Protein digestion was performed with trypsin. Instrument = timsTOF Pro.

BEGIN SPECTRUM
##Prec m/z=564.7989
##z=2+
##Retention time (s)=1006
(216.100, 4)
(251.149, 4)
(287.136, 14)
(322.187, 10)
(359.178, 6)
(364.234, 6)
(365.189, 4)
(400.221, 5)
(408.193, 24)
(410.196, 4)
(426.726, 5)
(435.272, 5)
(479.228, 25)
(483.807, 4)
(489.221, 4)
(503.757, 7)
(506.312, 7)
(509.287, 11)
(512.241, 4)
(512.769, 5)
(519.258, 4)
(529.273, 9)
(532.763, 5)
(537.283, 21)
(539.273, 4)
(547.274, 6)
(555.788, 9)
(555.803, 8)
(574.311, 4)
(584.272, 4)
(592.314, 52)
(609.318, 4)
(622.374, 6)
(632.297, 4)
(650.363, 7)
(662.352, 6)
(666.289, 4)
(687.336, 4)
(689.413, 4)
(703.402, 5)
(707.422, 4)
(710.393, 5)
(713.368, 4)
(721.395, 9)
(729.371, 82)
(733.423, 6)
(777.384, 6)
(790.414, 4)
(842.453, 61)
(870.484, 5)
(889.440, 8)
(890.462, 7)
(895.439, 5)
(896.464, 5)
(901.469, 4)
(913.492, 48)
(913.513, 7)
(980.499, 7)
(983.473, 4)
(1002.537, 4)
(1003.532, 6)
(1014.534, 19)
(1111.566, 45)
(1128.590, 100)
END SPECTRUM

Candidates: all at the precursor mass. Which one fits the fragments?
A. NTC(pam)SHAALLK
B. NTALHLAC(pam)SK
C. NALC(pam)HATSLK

B, that is, NTALHLAC(pam)SK. For the b and y ions, the match counts are 3 for A, 15 for B and 1 for C.

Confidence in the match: very strong
What each peak is:
mz,ion
216.100,b2
251.149,int. LH
287.136,b3
322.187,int. ALH
364.234,int. LHL
365.189,y6 2+
400.221,b4
408.193,y3
435.272,int. ALHL
479.228,y4
509.287,a5
537.283,b5
555.788,p-H2O 2+
574.311,y5-H2O
592.314,y5
650.363,b6
721.395,b7
729.371,y6
842.453,y7
895.439,b8
896.464,y8-NH3
913.492,y8
1014.534,y9
1128.590,p